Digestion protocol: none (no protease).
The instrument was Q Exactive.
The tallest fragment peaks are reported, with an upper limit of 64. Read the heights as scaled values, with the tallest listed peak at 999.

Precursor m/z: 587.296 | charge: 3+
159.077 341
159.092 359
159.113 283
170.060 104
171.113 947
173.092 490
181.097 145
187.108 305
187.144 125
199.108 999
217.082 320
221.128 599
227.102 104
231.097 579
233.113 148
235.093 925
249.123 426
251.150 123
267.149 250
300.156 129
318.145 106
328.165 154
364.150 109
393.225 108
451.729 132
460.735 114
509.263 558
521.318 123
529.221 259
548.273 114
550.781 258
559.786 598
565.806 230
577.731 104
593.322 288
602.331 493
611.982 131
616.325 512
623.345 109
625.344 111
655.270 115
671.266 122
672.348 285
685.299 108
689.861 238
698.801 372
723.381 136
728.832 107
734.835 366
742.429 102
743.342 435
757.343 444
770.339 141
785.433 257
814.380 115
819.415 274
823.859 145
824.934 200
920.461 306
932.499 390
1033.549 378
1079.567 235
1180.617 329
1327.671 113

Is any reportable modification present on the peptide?
No, nothing to report.

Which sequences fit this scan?
1) TPTFTYKAAHIFFTD - 99%

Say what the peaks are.
171.113 is a2+, 181.097 is b2-H2O+, 199.108 is b2+, 217.082 is y2-H2O+, 235.093 is y2+, 300.156 is b3+, 364.150 is y3-H2O+, 393.225 is internal AAHI, 548.273 is b5+, 550.781 is b10-H2O++, 559.786 is b10++, 616.325 is b11++, 689.861 is b12++

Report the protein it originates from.
Syntaxin-binding protein 2 (Stxbp2, Q64324, Mus musculus), residues 94 to 108.